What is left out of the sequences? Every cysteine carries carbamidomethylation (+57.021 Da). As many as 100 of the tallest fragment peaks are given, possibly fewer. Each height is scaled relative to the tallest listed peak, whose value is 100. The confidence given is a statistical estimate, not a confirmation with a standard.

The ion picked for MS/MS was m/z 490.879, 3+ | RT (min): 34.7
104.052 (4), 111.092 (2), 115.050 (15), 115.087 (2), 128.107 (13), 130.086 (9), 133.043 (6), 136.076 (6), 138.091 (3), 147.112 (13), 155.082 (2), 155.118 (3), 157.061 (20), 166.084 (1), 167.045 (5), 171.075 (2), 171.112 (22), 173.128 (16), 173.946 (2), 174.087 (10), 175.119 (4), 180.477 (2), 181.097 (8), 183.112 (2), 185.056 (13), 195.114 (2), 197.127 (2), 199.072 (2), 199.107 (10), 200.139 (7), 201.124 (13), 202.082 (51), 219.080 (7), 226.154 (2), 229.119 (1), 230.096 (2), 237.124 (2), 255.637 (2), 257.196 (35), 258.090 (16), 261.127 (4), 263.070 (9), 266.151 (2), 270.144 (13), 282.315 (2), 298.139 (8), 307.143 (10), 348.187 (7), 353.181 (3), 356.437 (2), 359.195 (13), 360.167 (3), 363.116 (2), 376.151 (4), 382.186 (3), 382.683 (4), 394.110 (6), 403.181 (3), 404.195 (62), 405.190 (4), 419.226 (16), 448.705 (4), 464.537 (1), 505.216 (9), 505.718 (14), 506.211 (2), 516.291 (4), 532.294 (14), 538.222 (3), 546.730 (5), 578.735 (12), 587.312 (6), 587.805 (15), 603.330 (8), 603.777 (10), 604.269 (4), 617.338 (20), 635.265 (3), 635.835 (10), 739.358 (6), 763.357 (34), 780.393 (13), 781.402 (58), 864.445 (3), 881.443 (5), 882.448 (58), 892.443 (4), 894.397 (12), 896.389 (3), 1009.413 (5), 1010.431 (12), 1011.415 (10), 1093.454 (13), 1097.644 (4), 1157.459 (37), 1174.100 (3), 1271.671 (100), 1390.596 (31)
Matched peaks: 104.052 is Imm-M | 130.086 is y1-NH3 | 133.043 is Imm-C(cam) | 147.112 is y1 | 174.087 is a2 | 185.056 is b2-NH3 | 202.082 is b2 | 298.139 is b3-NH3 | 307.143 is y2 | 360.167 is internal CAK | 363.116 is internal MCA | 376.151 is internal IM[Oxidation]D | 382.186 is y6^2 | 394.110 is internal M[Oxidation]DM | 404.195 is y3 | 505.216 is y8^2 | 532.294 is y4 | 578.735 is y9^2 | 603.330 is y5 | 635.265 is y10^2 | 763.357 is y6 | 894.397 is y7 | 1009.413 is y8
Peptide matches:
#1 SNIM[Oxidation]DMCAKPCK, probability 99%
Theoretical neutral mass: 1469.6135 Da; Share of listed intensity explained: 28%; Cleavages seen: 10 of 11; Precursor neutral mass: 1469.615 Da

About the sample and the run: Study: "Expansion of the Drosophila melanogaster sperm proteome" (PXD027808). Derived from Drosophila melanogaster. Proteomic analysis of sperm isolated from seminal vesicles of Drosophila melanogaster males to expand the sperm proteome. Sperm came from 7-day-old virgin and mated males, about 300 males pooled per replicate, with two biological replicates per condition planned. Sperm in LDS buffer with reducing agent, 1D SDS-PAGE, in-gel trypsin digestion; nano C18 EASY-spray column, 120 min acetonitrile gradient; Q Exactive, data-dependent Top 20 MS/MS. Digest: trypsin. Instrument of acquisition: Q Exactive.